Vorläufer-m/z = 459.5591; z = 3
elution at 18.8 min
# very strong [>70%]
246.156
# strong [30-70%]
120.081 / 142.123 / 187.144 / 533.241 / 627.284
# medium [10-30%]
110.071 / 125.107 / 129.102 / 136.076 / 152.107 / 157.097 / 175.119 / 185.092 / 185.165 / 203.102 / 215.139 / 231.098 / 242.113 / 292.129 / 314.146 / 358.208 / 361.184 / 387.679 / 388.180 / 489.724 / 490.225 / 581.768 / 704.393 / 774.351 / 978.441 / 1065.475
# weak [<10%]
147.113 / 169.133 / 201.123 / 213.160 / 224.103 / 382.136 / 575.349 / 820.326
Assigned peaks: 246.156 y2, 187.144 a2, 120.081 imm F, 533.241 y9²⁺, 627.284 y5, 490.225 y4, 215.139 b2, 388.180 y10³⁺, 110.071 imm H, 361.184 y3, 774.351 y6, 314.146 y5²⁺, 157.097 internal-PS-CO, 1065.475 y9, 175.119 y1, 185.092 internal-PS, 387.679 y6²⁺, 242.113 internal-PSG, 489.724 y8²⁺, 581.768 y10²⁺, 292.129 internal-SGF, 978.441 y8, 224.103 internal-PSG-H2O, 382.136 internal-HED
Plausible peptides:
* LTPSGFFHEDAR	99%
Modifications: none
Molecular formula: C62H89N17O19
Backbone bonds with an ion: 9 of 11
Protein match: Adenylosuccinate synthetase (purA, O26712)
Protein positions: 56-67
Organism: Methanothermobacter thermautotrophicus
Order taken from the database: L1-T2, G5-F6

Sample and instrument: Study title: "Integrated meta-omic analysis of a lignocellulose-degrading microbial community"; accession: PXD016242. Sample details: organism: SEM1b microbial consortium (Ruminiclostridium thermocellum, Coprothermobacter proteolyticus, Methanothermobacter thermautotrophicus and others); material: cells from culture; medium: spruce cellulose medium; time: 13 h. Protease used: trypsin. Mass spectrometer Q Exactive, fragmentation HCD.